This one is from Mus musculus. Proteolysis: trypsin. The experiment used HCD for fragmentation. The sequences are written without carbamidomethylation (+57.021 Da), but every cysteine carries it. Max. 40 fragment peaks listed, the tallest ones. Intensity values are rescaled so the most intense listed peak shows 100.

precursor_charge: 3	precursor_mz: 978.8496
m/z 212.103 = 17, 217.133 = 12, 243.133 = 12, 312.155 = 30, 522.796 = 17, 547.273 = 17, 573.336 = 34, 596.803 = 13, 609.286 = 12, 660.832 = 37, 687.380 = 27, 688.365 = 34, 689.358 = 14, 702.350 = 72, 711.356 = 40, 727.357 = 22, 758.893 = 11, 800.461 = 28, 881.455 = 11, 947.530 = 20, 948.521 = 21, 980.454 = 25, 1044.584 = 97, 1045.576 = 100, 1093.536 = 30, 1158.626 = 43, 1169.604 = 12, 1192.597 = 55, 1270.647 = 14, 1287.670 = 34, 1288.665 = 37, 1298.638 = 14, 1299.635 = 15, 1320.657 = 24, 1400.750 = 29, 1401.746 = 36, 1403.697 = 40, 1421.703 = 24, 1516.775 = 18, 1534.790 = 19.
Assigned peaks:
int. NP 212.10
int. IE 243.13
b3 312.16
y9 2+ 522.80
b10 2+ 547.27
y5 573.34
b11 2+ 596.80
b6 609.29
b12 2+ 660.83
y6 687.38
b13-H2O 2+ 702.35
b13 2+ 711.36
b14-H2O 2+ 758.89
y7 800.46
y8 947.53
b9 980.45
y9 1044.58
b10 1093.54
y10 1158.63
b11 1192.60
y11-NH3 1270.65
y11 1287.67
y11 M+1 1288.67
b12 1320.66
y12 1400.75
y12 M+1 1401.75
b13-H2O 1403.70
b13 1421.70
b14-H2O 1516.78
b14 1534.79
Top hit: [+26.0157]-LGDPAEYAHLVQTIIENPFLNGEVIR, tentative
Observed mass: 2933.527 Da